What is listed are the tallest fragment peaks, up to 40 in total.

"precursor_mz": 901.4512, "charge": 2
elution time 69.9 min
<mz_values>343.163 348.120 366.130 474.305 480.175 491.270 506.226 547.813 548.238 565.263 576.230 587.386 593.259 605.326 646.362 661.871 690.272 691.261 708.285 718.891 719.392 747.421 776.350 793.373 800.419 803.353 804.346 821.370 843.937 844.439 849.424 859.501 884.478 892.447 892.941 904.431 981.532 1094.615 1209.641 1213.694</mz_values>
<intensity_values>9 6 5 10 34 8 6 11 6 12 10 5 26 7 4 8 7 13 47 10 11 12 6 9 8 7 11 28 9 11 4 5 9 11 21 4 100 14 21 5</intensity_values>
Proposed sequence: DSYNIDIPHC(cam)ISVLR (prob. 0.99)
Modifications: carbamidomethylation on C10; Monoisotopic mass: 1800.8829 Da; Explained intensity: 94%; Cleavages seen: 11 of 14; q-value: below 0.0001
Assignments: 343.16 -> internal-NID | 348.12 -> b3-H2O | 366.13 -> b3 | 474.31 -> y4 | 480.18 -> b4 | 491.27 -> y8(2+) | 506.23 -> internal-YNID | 547.81 -> y9(2+) | 565.26 -> a5 | 576.23 -> b5-NH3 | 587.39 -> y5 | 593.26 -> b5 | 605.33 -> y10(2+) | 661.87 -> y11(2+) | 690.27 -> b6-H2O | 691.26 -> b6-NH3 | 708.29 -> b6 | 718.89 -> y12(2+) | 719.39 -> y12(2+) isotope | 747.42 -> y6 | 793.37 -> a7 | 800.42 -> y13(2+) | 803.35 -> b7-H2O | 804.35 -> b7-NH3 | 821.37 -> b7 | 843.94 -> y14(2+) | 844.44 -> y14(2+) isotope | 884.48 -> y7 | 892.45 -> precursor-H2O(2+) | 892.94 -> precursor-NH3(2+) | 981.53 -> y8 | 1094.62 -> y9 | 1209.64 -> y10

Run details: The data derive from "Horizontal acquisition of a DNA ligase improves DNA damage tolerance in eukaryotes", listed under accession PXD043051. This one is from Adineta vaga. Sample conditions: material: whole animal soluble protein extract. The digestion used trypsin. The peptides were measured on timsTOF Pro.